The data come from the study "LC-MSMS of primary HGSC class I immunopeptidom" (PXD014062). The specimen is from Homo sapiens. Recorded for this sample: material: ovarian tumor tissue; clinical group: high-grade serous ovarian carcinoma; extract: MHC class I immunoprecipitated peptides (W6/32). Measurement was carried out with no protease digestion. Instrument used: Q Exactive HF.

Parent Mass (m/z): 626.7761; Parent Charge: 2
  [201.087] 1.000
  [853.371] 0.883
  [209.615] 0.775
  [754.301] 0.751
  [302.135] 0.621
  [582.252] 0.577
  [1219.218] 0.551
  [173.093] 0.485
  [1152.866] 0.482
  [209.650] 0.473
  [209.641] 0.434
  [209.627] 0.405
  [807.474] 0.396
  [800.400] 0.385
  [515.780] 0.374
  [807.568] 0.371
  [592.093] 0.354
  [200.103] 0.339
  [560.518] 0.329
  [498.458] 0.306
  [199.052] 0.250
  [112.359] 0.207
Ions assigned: 173.09 is a2; 201.09 is b2; 582.25 is y4; 754.30 is y6; 853.37 is y7
Likeliest peptide: AEAQVGDERDY
Confidence: 0.90
Modifications: none
Theoretical neutral mass: 1251.5368 Da
Error: +0.7 ppm
Intensity explained: 34%
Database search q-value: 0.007
Measured neutral mass: 1251.538 Da
Order not fixed by the main ion series: A1-E2, A3-Q4, G6-D7, E8-Y11